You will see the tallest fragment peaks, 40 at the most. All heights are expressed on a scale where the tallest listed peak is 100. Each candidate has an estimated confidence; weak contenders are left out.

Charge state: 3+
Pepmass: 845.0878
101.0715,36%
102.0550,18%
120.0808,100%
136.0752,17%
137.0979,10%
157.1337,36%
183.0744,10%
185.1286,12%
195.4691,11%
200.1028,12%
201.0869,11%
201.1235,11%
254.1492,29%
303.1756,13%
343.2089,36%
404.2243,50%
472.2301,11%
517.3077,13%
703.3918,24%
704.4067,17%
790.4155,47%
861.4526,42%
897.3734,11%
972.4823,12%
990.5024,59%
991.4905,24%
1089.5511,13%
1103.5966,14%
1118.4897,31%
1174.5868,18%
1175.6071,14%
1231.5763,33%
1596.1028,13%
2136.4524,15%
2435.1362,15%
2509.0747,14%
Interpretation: GGTEVHFGEFGIQALEASWITNR[Methyl]
Confidence: 40%
Could also be: anything else (60%)
Observed mass: 2532.242 Da
Marked peaks: imm(Q) at 101.0715, imm(E) at 102.0550, imm(F) at 120.0808, int AL-CO at 157.1337, int EA-H2O at 183.0744, int AL at 185.1286, int QA at 200.1028, int EA at 201.0869, y2 at 303.1756, y3 at 404.2243, y4 at 517.3077, y5 at 703.3918, y6 at 790.4155, y7 at 861.4526, y8-H2O at 972.4823, y8 at 990.5024, y9 at 1103.5966, b11 at 1118.4897, b12 at 1231.5763

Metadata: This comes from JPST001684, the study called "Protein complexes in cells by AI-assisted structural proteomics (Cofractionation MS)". Sample origin: Bacillus subtilis subsp. subtilis str. 168. Peptides were generated by digestion with trypsin. The instrument was Q Exactive.